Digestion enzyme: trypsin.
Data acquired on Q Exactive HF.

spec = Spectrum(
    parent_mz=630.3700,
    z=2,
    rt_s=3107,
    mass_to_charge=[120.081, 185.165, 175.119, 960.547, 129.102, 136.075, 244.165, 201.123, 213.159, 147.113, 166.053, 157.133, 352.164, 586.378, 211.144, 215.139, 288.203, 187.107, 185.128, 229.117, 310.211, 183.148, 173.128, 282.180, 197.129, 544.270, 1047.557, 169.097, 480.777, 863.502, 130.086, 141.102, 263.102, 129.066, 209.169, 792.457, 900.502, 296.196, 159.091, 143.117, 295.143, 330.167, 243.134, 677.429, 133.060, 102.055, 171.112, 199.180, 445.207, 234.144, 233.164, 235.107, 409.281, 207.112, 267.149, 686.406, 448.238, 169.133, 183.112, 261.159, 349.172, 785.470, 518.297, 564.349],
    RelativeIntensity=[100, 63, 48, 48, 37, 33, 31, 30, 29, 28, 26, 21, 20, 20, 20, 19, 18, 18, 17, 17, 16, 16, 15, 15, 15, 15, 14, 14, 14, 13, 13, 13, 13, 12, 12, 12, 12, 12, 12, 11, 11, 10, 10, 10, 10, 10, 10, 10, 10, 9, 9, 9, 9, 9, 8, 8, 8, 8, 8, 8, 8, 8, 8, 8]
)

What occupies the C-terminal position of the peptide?
That is lysine (K).

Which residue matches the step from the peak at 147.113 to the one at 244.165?
Observed 97.052, residue mass 97.053, matched to proline (P).

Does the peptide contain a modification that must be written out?
The answer is no.

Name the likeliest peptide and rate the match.
  VLFDVTVEIPK - very high, 99%

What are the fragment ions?
imm E 102.055, imm F 120.081, y1-H2O 129.102, y1-NH3 130.086, y1 147.113, a2 185.165, b2 213.159, y2 244.165, int(TVE) 330.167, y6 686.406, y7 785.470, y8 900.502, y9 1047.557